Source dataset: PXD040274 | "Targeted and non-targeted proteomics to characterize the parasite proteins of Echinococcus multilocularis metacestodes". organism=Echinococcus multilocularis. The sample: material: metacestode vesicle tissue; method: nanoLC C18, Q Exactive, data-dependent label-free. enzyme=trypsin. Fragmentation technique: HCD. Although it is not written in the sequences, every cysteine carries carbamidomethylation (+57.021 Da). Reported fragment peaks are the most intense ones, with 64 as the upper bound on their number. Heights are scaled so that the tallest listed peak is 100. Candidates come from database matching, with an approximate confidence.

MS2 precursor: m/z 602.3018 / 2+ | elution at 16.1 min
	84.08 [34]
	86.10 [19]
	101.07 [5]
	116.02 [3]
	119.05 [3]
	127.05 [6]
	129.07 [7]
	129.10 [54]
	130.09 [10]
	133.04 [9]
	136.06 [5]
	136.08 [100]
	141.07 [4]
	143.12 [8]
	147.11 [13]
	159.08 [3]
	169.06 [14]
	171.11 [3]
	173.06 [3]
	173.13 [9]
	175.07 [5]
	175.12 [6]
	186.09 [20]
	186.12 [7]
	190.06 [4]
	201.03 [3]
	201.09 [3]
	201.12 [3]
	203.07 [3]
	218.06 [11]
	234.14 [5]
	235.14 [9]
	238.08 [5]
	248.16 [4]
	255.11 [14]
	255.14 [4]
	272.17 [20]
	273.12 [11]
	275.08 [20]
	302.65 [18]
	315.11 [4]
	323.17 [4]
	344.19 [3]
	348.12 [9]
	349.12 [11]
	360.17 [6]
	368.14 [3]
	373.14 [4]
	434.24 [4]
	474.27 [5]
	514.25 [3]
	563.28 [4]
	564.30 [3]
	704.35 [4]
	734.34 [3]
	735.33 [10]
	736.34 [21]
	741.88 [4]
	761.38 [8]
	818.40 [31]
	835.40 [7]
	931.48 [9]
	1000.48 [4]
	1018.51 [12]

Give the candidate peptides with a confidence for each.
GQSLGGTTTEPR (confidence 99%)

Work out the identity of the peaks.
86.10,imm L/I
101.07,imm Q
169.06,b2-NH3
175.12,y1
186.09,b2
255.11,b3-H2O
255.14,y2-NH3
272.17,y2
273.12,b3
704.35,y6
761.38,y7
818.40,y8
931.48,y9
1018.51,y10

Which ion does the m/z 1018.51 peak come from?
The peak at m/z 1018.51 belongs to y10, i.e. the last 10 residues (SLGGTTTEPR), charge 1+.